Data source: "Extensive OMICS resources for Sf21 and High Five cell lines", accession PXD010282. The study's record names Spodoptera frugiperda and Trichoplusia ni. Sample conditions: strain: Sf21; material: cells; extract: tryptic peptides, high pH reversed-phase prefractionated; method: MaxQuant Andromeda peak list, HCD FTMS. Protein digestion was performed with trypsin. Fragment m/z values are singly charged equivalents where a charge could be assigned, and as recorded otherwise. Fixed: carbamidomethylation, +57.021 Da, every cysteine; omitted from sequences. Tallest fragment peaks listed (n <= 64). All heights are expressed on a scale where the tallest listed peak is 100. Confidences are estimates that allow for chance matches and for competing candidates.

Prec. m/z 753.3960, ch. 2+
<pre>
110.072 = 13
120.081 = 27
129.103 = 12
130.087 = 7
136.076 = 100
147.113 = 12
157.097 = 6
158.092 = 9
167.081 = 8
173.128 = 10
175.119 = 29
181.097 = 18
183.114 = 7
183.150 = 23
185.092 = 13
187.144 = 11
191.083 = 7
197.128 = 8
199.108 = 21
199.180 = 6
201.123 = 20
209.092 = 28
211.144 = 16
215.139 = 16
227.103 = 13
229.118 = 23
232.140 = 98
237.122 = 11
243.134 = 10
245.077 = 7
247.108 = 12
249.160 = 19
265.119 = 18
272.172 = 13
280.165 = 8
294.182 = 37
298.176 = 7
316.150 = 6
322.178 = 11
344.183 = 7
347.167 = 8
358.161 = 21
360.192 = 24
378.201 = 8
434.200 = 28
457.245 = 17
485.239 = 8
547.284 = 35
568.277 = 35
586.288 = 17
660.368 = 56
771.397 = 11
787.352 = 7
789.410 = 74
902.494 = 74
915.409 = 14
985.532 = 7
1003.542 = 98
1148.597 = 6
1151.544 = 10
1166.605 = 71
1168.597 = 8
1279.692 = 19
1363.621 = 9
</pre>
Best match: EPIYTLELLSDGR, confident, 99%
Matched intensity: 74% | Cleavages seen: 11 of 12 | Precursor neutral mass: 1504.777 Da
Labelled peaks: 136.08 = imm Y, 158.09 = y1-NH3, 173.13 = int. LS-CO, 175.12 = y1, 183.11 = int. LS-H2O, 183.15 = int. PI-CO, 187.14 = int. TL-CO, 197.13 = int. TL-H2O, 199.11 = a2, 201.12 = int. LS, 209.09 = b2-H2O, 211.14 = int. PI, 215.14 = int. TL, 227.10 = b2, 232.14 = y2, 237.12 = int. YT-CO, 243.13 = int. LE, 247.11 = int. YT-H2O, 265.12 = int. YT, 316.15 = int. LSD, 322.18 = b3-H2O, 344.18 = int. TLE, 347.17 = y3, 360.19 = int. IYT-H2O, 378.20 = int. IYT, 434.20 = y4, 485.24 = b4-H2O, 547.28 = y5, 586.29 = b5-H2O, 660.37 = y6, 771.40 = y7-H2O, 789.41 = y7, 902.49 = y8, 985.53 = y9-H2O, 1003.54 = y9, 1148.60 = y10-H2O, 1166.61 = y10, 1279.69 = y11